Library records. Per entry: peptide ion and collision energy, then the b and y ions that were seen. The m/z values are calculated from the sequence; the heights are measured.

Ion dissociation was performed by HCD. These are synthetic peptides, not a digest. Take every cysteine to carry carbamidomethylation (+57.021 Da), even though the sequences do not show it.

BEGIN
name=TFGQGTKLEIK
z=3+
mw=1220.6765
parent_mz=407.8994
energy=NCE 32
| mz | I(rel) | label |
| :--- | :--- | :--- |
| 147.113 | 999 | y1 |
| 260.197 | 949 | y2 |
| 487.287 | 749 | y9++ |
| 788.488 | 609 | y7 |
| 502.324 | 280 | y4 |
| 560.822 | 230 | y10++ |
| 394.747 | 180 | y7++ |
| 249.123 | 160 | b2 |
| 389.239 | 150 | y3 |
| 630.419 | 140 | y5 |
| 731.466 | 90 | y6 |
| 458.777 | 70 | y8++ |
| 973.568 | 70 | y9 |
| 366.237 | 30 | y6++ |
| 491.225 | 30 | b5 |
| 306.145 | 20 | b3 |
| 315.713 | 20 | y5++ |
| 833.452 | 20 | b8 |
| 916.546 | 20 | y8 |
| 592.273 | 10 | b6 |
END

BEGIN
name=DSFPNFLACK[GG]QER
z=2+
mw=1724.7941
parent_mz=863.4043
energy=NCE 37
| mz | I(rel) | label |
| :--- | :--- | :--- |
| 905.426 | 999 | y6 |
| 1018.510 | 599 | y7 |
| 1376.674 | 470 | y10 |
| 834.389 | 420 | y5 |
| 1165.578 | 400 | y8 |
| 1279.621 | 290 | y9 |
| 175.119 | 150 | y1 |
| 674.358 | 120 | y4 |
| 432.220 | 90 | y3 |
| 688.841 | 70 | y10++ |
| 203.066 | 60 | b2 |
| 304.162 | 50 | y2 |
| 509.759 | 30 | y7++ |
| 708.299 | 30 | b6 |
| 583.293 | 20 | y8++ |
END

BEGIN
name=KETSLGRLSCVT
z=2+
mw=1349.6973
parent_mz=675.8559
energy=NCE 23
| mz | I(rel) | label |
| :--- | :--- | :--- |
| 616.330 | 999 | b6 |
| 566.793 | 210 | b10++ |
| 1093.567 | 180 | y10 |
| 792.403 | 120 | y7 |
| 1222.610 | 110 | y11 |
| 120.066 | 60 | y1 |
| 258.145 | 60 | b2 |
| 559.309 | 60 | b5 |
| 992.519 | 60 | y9 |
| 359.193 | 50 | b3 |
| 379.165 | 40 | y3 |
| 905.487 | 40 | y8 |
| 219.134 | 30 | y2 |
| 885.515 | 30 | b8 |
| 972.547 | 30 | b9 |
| 772.431 | 20 | b7 |
| 446.225 | 10 | b4 |
| 466.197 | 10 | y4 |
| 486.777 | 10 | b9++ |
| 735.382 | 10 | y6 |
END

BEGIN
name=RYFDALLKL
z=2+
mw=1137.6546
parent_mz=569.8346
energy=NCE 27
| mz | I(rel) | label |
| :--- | :--- | :--- |
| 879.472 | 999 | b7 |
| 766.388 | 380 | b6 |
| 260.197 | 280 | y2 |
| 582.267 | 130 | b4 |
| 653.304 | 90 | b5 |
| 373.281 | 60 | y3 |
| 557.402 | 60 | y5 |
| 1007.567 | 30 | b8 |
| 504.287 | 20 | b8++ |
| 383.698 | 10 | b6++ |
| 440.240 | 10 | b7++ |
END

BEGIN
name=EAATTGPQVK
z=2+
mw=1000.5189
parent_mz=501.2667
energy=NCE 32
| mz | I(rel) | label |
| :--- | :--- | :--- |
| 528.314 | 999 | y5 |
| 629.362 | 979 | y6 |
| 730.409 | 579 | y7 |
| 801.446 | 539 | y8 |
| 471.293 | 330 | y4 |
| 201.087 | 300 | b2 |
| 147.113 | 190 | y1 |
| 246.181 | 110 | y2 |
| 272.124 | 80 | b3 |
| 872.484 | 50 | y9 |
| 365.708 | 40 | y7++ |
| 315.184 | 20 | y6++ |
END

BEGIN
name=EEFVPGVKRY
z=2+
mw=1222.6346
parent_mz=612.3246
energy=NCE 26
| mz | I(rel) | label |
| :--- | :--- | :--- |
| 719.420 | 999 | y6 |
| 406.161 | 300 | b3 |
| 360.214 | 160 | y6++ |
| 259.092 | 140 | b2 |
| 818.488 | 70 | y7 |
| 965.557 | 70 | y8 |
| 483.282 | 60 | y8++ |
| 505.229 | 60 | b4 |
| 409.748 | 40 | y7++ |
| 622.367 | 40 | y5 |
| 521.788 | 20 | b9++ |
| 547.803 | 20 | y9++ |
| 466.277 | 10 | y3 |
END

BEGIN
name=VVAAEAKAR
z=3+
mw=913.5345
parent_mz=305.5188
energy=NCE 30
| mz | I(rel) | label |
| :--- | :--- | :--- |
| 445.288 | 999 | y4 |
| 574.331 | 779 | y5 |
| 645.368 | 659 | y6 |
| 175.119 | 460 | y1 |
| 323.188 | 460 | y6++ |
| 358.706 | 380 | y7++ |
| 246.156 | 300 | y2 |
| 374.251 | 280 | y3 |
| 716.405 | 280 | y7 |
| 287.669 | 130 | y5++ |
| 199.144 | 90 | b2 |
| 223.148 | 90 | y4++ |
| 187.629 | 20 | y3++ |
| 408.240 | 20 | y8++ |
END

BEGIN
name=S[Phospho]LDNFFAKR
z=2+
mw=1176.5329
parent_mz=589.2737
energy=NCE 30
| mz | I(rel) | label |
| :--- | :--- | :--- |
| 782.431 | 999 | y6 |
| 897.458 | 559 | y7 |
| 521.319 | 539 | y4 |
| 668.388 | 420 | y5 |
| 391.719 | 360 | y6++ |
| 449.233 | 360 | y7++ |
| 175.119 | 320 | y1 |
| 374.251 | 210 | y3 |
| 505.775 | 170 | y8++ |
| 303.214 | 130 | y2 |
| 657.228 | 60 | b5 |
| 281.090 | 50 | b2 |
| 1010.542 | 50 | y8 |
| 261.163 | 40 | y4++ |
END

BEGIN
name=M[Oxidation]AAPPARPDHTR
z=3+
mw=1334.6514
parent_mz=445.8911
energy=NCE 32
| mz | I(rel) | label |
| :--- | :--- | :--- |
| 523.778 | 999 | y9++ |
| 559.297 | 310 | y10++ |
| 413.226 | 230 | y3 |
| 475.252 | 230 | y8++ |
| 219.080 | 200 | b2 |
| 594.815 | 160 | y11++ |
| 290.117 | 80 | b3 |
| 175.119 | 70 | y1 |
| 625.305 | 50 | y5 |
END

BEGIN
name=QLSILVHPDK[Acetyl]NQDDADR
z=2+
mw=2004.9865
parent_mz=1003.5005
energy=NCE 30
| mz | I(rel) | label |
| :--- | :--- | :--- |
| 1215.524 | 999 | y10 |
| 1352.583 | 470 | y11 |
| 676.795 | 280 | y11++ |
| 476.210 | 210 | y4 |
| 175.119 | 160 | y1 |
| 361.183 | 140 | y3 |
| 1451.651 | 140 | y12 |
| 791.477 | 130 | b7 |
| 242.150 | 100 | b2 |
| 882.929 | 100 | y15++ |
| 555.350 | 90 | b5 |
| 442.266 | 80 | b4 |
| 329.182 | 70 | b3 |
| 782.871 | 70 | y13++ |
| 1564.735 | 70 | y13 |
| 1118.471 | 60 | y9 |
| 833.338 | 50 | y7 |
| 608.265 | 30 | y10++ |
| 654.419 | 30 | b6 |
| 1764.851 | 30 | y15 |
| 726.329 | 20 | y12++ |
| 839.413 | 20 | y14++ |
| 939.471 | 20 | y16++ |
END

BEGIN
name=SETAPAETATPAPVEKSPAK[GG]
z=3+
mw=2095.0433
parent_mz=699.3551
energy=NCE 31
| mz | I(rel) | label |
| :--- | :--- | :--- |
| 1137.626 | 999 | y10 |
| 969.536 | 939 | y8 |
| 485.272 | 759 | y8++ |
| 217.082 | 739 | b2 |
| 854.449 | 539 | y16++ |
| 429.246 | 509 | y3 |
| 318.130 | 410 | b3 |
| 773.415 | 280 | y6 |
| 261.156 | 270 | y1 |
| 516.278 | 220 | y4 |
| 569.317 | 180 | y10++ |
| 1238.674 | 180 | y11 |
| 644.373 | 170 | y5 |
| 872.484 | 130 | y7 |
| 1040.573 | 120 | y9 |
| 389.167 | 110 | b4 |
| 332.193 | 70 | y2 |
| 940.492 | 70 | y18++ |
| 619.841 | 60 | y11++ |
| 1309.711 | 60 | y12 |
| 889.968 | 50 | y17++ |
| 959.432 | 50 | b10 |
| 686.299 | 40 | b7 |
| 1410.759 | 40 | y13 |
| 520.790 | 30 | y9++ |
| 787.347 | 30 | b8 |
| 770.404 | 20 | y14++ |
| 858.384 | 20 | b9 |
END

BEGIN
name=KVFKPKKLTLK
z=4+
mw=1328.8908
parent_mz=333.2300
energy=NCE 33
| mz | I(rel) | label |
| :--- | :--- | :--- |
| 147.113 | 999 | y1 |
| 414.289 | 400 | y7++ |
| 827.571 | 400 | y7 |
| 260.197 | 350 | y2 |
| 361.245 | 350 | y3 |
| 602.424 | 300 | y5 |
| 474.329 | 250 | y4 |
| 730.519 | 150 | y6 |
| 478.337 | 100 | y8++ |
| 551.871 | 100 | y9++ |
| 276.529 | 50 | y7+++ |
END